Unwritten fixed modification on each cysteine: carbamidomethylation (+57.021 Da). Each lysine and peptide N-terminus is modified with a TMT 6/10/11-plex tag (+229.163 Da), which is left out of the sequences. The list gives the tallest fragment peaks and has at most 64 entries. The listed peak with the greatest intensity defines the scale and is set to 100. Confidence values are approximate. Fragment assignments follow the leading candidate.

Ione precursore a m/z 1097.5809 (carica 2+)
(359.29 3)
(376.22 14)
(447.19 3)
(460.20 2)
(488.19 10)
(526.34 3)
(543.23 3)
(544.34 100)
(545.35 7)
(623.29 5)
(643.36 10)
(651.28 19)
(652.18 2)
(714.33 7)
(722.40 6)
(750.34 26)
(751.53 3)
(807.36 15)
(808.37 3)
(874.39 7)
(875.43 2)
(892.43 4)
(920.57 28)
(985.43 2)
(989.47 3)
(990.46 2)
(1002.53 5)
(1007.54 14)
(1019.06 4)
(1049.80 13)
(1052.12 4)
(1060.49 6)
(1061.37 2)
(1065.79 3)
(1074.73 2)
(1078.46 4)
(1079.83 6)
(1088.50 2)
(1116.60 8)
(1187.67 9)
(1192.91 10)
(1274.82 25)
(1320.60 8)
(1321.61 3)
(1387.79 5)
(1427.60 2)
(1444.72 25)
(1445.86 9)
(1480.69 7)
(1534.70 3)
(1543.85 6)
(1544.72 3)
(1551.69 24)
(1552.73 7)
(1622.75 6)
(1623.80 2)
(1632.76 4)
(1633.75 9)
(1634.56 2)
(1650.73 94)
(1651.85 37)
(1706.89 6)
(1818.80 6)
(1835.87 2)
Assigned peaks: 544.34 -> y3 | 1650.73 -> b13 | 1651.85 -> b13 13C | 920.57 -> b6 | 750.34 -> b4 | 1444.72 -> y12 | 1274.82 -> y10 | 1551.69 -> b12 | 651.28 -> b3 | 807.36 -> b5 | 1007.54 -> b7 | 376.22 -> y1 | 488.19 -> b2 | 643.36 -> y4 | 1187.67 -> y9 | 1445.86 -> y12 13C | 1633.75 -> b13-NH3 | 1116.60 -> y8 | 1320.60 -> b10 | 1480.69 -> b11 | 874.39 -> y6 | 1552.73 -> b12 13C | 545.35 -> y3 13C | 1060.49 -> b8-H2O | 1543.85 -> y13 | 1706.89 -> y14 | 722.40 -> a4 | 1622.75 -> a13 | 1387.79 -> y11 | 1002.53 -> y7 | 623.29 -> a3 | 1078.46 -> b8 | 892.43 -> a6 | 1632.76 -> b13-H2O | 751.53 -> b4 13C | 447.19 -> y2 | 989.47 -> b7-H2O | 808.37 -> b5 13C | 526.34 -> y3-H2O | 1544.72 -> y13 13C | 1321.61 -> b10 13C | 1534.70 -> b12-NH3 | 652.18 -> b3 13C | 1634.56 -> b13-NH3 13C | 985.43 -> y7-NH3 | 460.20 -> a2 | 1088.50 -> prec-H2O++ | 1061.37 -> b8-H2O 13C | 1835.87 -> y15 | 875.43 -> y6 13C
Potential peptides:
1. EEYVGLSANQCAVPAK, probability 0.99
Formula: C90[13C]8H158N22[15N]2O30S; Theoretical neutral mass: 2193.1505 Da; Precursor error: -1.5 ppm; Matched intensity: 90%; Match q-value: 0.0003; Protein's organism: Homo sapiens; Precursor neutral mass: 2193.147 Da; Peptide ends: one end was not made by the enzyme; Residues the ladder does not order: none

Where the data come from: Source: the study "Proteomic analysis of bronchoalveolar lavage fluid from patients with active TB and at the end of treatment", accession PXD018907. The sample derives from Homo sapiens. Exploratory study of the host proteome in bronchoalveolar lavage fluid supernatant from tuberculosis patients, comparing active pretreatment TB cases with clinically cured patients at the end of standard 6-month therapy (one of whom later relapsed). All ten patient samples were multiplexed in a single TMT 10-plex set and fractionated into 10 fractions before LC-MS. Sample conditions: material: bronchoalveolar lavage fluid supernatant; mixed groups: active TB pretreatment and end of treatment in one TMT set; extract: albumin and IgG depleted, C18 StageTip fractionated peptides; fraction: fraction 5. The proteins had been digested by trypsin. The fragmentation method was CID, and the measurements were made on Orbitrap Fusion Lumos. Fragment masses are of low resolution, good to about 0.5 m/z.